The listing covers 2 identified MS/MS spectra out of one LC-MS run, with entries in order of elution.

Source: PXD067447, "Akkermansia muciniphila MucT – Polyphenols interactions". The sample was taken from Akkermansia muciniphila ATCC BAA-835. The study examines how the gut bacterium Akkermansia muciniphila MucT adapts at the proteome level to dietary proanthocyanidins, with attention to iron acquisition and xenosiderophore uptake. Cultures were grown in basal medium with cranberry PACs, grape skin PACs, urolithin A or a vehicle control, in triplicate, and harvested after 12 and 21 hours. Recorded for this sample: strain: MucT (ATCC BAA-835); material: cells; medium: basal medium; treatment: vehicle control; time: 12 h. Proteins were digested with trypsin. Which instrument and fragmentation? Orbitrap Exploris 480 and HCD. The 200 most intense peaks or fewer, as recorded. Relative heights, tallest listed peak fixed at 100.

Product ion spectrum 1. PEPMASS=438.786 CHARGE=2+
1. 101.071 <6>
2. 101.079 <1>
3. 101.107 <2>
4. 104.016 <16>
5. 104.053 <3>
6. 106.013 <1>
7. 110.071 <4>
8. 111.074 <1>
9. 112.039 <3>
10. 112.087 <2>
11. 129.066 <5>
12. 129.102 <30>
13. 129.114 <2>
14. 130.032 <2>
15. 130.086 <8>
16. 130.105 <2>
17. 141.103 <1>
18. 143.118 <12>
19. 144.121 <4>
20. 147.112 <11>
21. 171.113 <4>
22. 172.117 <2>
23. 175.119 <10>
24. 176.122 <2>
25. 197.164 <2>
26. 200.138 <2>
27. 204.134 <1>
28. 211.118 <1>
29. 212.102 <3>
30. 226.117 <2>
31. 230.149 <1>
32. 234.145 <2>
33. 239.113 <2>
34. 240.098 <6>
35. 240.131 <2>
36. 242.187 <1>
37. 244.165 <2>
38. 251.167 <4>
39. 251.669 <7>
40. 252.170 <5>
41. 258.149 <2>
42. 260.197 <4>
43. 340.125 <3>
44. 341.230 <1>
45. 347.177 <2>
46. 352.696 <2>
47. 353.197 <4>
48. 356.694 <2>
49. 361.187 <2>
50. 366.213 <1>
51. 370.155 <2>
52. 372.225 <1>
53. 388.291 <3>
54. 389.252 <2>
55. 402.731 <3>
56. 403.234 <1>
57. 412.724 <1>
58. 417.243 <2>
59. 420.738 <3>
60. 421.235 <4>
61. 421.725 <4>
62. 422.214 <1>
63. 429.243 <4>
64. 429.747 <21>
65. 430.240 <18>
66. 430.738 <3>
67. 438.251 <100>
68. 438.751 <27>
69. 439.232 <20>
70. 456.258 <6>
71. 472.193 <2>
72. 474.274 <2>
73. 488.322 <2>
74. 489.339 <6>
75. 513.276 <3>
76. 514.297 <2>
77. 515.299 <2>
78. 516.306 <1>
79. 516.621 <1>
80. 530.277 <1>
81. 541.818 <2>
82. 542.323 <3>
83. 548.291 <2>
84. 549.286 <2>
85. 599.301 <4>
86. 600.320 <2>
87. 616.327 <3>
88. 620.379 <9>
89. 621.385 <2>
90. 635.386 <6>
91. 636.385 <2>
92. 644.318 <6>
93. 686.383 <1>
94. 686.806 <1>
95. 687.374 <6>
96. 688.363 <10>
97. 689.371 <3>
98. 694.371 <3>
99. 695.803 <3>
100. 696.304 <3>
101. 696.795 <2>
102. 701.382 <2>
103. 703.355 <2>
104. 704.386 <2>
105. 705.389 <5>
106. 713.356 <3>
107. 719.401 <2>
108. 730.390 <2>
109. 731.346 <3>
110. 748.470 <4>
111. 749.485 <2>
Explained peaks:
147.112,y1 +K
635.386,y5
748.470,y6 +L
242.187,b2 +KL
389.252,b3 +F
488.322,b4 +V
129.102,y1-H2O
130.086,y1-NH3
372.225,b3-NH3
101.107,a1
636.385,y5 M+1
ID: KLFVNKK (90%)
Probably co-isolated: QQMTKLK [z=2] - y2 260.197, y3 388.291, y4 489.339, y5 620.379, b6 730.390

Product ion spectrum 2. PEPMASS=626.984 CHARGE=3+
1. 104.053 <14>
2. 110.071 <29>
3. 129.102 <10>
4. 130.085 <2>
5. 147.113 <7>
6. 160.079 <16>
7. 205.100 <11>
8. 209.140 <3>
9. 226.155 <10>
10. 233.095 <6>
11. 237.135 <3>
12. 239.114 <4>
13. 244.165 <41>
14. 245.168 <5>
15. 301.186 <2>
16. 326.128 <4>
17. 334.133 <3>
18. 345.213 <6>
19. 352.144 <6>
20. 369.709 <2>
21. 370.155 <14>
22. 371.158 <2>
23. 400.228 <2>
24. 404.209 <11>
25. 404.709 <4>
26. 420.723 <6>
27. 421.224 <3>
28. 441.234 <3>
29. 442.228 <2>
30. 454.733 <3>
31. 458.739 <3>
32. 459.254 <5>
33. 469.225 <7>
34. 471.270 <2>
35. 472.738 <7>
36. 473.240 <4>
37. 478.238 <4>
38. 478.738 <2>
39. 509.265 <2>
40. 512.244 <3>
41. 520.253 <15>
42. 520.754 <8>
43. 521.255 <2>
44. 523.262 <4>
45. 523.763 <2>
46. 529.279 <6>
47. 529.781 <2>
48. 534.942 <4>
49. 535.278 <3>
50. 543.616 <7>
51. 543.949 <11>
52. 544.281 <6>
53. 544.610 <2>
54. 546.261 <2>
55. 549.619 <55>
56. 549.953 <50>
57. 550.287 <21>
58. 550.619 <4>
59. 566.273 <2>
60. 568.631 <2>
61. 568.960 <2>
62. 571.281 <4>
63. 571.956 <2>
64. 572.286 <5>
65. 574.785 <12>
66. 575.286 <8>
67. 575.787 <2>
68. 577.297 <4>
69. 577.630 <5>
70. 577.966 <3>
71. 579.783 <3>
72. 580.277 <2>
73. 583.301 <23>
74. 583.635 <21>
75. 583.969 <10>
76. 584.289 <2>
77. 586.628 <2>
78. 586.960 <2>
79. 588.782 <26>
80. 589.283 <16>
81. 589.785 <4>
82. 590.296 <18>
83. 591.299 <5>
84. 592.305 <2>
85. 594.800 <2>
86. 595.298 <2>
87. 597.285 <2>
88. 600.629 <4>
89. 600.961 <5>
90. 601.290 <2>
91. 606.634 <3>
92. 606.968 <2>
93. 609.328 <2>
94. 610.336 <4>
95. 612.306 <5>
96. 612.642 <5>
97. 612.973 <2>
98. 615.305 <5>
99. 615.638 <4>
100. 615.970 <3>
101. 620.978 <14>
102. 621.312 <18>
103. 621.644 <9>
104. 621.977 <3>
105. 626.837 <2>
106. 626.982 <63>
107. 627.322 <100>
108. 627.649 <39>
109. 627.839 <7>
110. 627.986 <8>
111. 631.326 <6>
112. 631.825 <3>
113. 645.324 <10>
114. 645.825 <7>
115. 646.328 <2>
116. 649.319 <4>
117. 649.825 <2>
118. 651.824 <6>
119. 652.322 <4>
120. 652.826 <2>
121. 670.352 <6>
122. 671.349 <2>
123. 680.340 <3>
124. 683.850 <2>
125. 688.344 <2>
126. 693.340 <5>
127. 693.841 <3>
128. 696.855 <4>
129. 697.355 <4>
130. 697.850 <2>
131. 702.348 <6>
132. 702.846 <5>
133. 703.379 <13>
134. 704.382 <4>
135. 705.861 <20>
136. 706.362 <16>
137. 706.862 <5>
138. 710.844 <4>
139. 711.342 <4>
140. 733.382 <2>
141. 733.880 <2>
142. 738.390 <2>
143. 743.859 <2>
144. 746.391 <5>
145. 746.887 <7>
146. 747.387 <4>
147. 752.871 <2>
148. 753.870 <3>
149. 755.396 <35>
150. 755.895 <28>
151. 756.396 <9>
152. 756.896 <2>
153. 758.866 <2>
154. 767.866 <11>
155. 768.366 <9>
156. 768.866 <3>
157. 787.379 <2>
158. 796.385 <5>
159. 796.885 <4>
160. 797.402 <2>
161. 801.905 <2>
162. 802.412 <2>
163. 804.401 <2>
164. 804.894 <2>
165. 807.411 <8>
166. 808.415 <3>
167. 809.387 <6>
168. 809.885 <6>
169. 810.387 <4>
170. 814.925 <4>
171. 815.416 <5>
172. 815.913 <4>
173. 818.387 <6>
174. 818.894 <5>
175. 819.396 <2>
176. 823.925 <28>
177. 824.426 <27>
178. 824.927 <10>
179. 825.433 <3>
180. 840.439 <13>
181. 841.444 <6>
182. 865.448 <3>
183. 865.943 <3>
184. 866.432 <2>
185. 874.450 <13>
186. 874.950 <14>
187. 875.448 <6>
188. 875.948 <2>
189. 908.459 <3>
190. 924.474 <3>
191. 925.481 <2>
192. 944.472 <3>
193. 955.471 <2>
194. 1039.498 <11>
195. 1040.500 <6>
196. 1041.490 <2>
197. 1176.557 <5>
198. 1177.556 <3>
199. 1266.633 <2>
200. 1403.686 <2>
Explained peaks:
147.113,y1 +K
244.165,y2 +P
345.213,y3 +T
459.254,y4 +N
590.296,y5 +M
703.379,y6 +I
840.439,y7 +H
420.723,y7++
955.471,y8 +D
478.238,y8++
649.319,y11++ +RGE
705.861,y12++ +I
755.396,y13++ +V
823.925,y14++ +H
549.619,y14+++
874.450,y15++ +T
583.301,y15+++
233.095,b2 +MT
370.155,b3 +H
469.225,b4 +V
369.709,b6++ +IR
924.474,b8 +GE
1039.498,b9 +D
520.253,b9++
1176.557,b10 +H
588.782,b10++
645.324,b11++ +I
710.844,b12++ +M
767.866,b13++ +N
818.387,b14++ +T
129.102,y1-H2O
130.085,y1-NH3
226.155,y2-H2O
442.228,y4-NH3
572.286,y5-H2O
696.855,y12-H2O++
746.391,y13-H2O++
746.887,y13-NH3++
814.925,y14-H2O++
815.416,y14-NH3++
865.448,y15-H2O++
865.943,y15-NH3++
352.144,b3-H2O
579.783,b10-H2O++
758.866,b13-H2O++
809.387,b14-H2O++
205.100,a2
620.978,prec-H2O+++
626.982,prec+++
209.140,HV-CO internal
237.135,HV internal
239.114,TH internal
104.053,immonium M
110.071,immonium H
245.168,y2 M+1
371.158,b3 M+1
421.224,y7++ M+1
478.738,y8++ M+1
520.754,b9++ M+1
521.255,b9++ M+2
549.953,y14+++ M+1
550.287,y14+++ M+2
550.619,y14+++ M+3
583.635,y15+++ M+1
583.969,y15+++ M+2
589.283,b10++ M+1
589.785,b10++ M+2
591.299,y5 M+1
592.305,y5 M+2
621.312,prec-H2O+++ M+1
621.644,prec-H2O+++ M+2
621.977,prec-H2O+++ M+3
627.322,prec+++ M+1
645.825,b11++ M+1
646.328,b11++ M+2
649.825,y11++ M+1
697.355,y12-H2O++ M+1
704.382,y6 M+1
706.362,y12++ M+1
706.862,y12++ M+2
711.342,b12++ M+1
747.387,y13-NH3++ M+1
755.895,y13++ M+1
756.396,y13++ M+2
756.896,y13++ M+3
768.366,b13++ M+1
768.866,b13++ M+2
809.885,b14-H2O++ M+1
810.387,b14-H2O++ M+2
815.913,y14-NH3++ M+1
818.894,b14++ M+1
819.396,b14++ M+2
824.426,y14++ M+1
824.927,y14++ M+2
825.433,y14++ M+3
841.444,y7 M+1
874.950,y15++ M+1
875.448,y15++ M+2
875.948,y15++ M+3
925.481,b8 M+1
1040.500,b9 M+1
1177.556,b10 M+1
ID: MTHVIRGEDHIMNTPK (99%)